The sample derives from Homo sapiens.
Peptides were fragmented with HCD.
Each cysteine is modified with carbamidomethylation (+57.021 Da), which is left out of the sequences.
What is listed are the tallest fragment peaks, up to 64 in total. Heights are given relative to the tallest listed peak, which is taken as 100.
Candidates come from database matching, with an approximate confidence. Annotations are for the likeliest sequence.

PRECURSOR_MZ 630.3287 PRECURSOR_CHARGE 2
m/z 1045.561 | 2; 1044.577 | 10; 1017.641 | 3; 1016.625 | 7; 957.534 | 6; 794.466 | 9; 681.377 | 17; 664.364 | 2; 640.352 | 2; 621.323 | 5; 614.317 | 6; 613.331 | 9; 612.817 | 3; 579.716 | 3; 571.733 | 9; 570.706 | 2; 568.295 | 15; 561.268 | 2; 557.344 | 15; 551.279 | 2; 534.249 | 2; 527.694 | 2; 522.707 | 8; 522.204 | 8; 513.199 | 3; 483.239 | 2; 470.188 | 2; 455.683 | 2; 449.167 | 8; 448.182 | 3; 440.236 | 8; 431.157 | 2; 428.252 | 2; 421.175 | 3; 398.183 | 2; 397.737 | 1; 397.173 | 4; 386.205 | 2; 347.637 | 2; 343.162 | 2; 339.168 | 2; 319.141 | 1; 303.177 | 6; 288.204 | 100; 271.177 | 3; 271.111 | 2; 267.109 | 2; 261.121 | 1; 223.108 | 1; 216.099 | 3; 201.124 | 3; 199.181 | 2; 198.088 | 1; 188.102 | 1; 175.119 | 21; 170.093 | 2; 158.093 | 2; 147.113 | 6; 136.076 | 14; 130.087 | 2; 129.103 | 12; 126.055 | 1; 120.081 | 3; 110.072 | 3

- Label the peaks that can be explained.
  175.119 y1 +R; 303.177 y2 +Q; 440.236 y3 +H; 568.295 y4 +Q; 681.377 y5 +I; 794.466 y6 +L; 397.737 y6++; 957.534 y7 +Y; 1044.577 y8 +S; 216.099 b2 +QS; 158.093 y1-NH3; 551.279 y4-NH3; 664.364 y5-NH3; 198.088 b2-H2O; 448.182 b4-H2O; 449.167 b4-NH3; 561.268 b5-H2O; 188.102 a2; 621.323 parent-H2O++; 110.072 immonium H; 136.076 immonium Y

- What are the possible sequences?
  QSSYLIQHQR
Probability: 0.99
Alternatives: n/a

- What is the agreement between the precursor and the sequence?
  Calc. m/z 630.3282, error +0.8 ppm.